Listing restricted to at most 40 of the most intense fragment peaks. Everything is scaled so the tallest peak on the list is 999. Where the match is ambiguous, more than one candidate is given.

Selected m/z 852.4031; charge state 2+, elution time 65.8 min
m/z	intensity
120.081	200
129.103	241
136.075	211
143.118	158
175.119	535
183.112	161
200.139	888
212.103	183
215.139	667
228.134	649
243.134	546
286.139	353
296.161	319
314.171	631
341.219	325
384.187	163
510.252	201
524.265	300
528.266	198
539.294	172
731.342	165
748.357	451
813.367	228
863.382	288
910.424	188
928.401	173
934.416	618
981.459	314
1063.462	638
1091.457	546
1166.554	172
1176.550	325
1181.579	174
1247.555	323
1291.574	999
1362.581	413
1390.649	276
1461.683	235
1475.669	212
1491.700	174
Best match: EIAVDLEADSMHAFR
P(correct): 0.98
PTMs: none
Elemental formula: C73H114N20O25S
Monoisotopic mass: 1702.7985 Da
Error: -4.0 ppm
Backbone bonds with an ion: 9 of 14
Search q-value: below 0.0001
From protein: Ribonuclease D (MXAN_5981, Q1CZQ7)
Observed mass: 1702.792 Da
Order not shown by the fragments: E1-I2, S10-F14
Marked peaks: 1291.574: y11; 215.139: a2; 1063.462: y9; 314.171: b3; 934.416: y8; 243.134: b2; 175.119: y1; 748.357: y6; 286.139: int. AVD; 1176.550: y10; 296.161: b3-H2O; 863.382: y7; 1390.649: y12; 1461.683: y13; 510.252: b5-H2O; 120.081: F immonium; 528.266: b5; 731.342: y13^2

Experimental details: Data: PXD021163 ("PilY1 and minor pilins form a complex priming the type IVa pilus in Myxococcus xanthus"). In terms of species, the sample is from Myxococcus xanthus DK 1622. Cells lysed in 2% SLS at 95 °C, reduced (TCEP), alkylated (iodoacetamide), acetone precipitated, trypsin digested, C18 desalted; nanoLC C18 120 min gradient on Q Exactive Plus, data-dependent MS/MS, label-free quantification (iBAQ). Experimental condition: strain: DK1622 derivative. Protein cleavage by trypsin.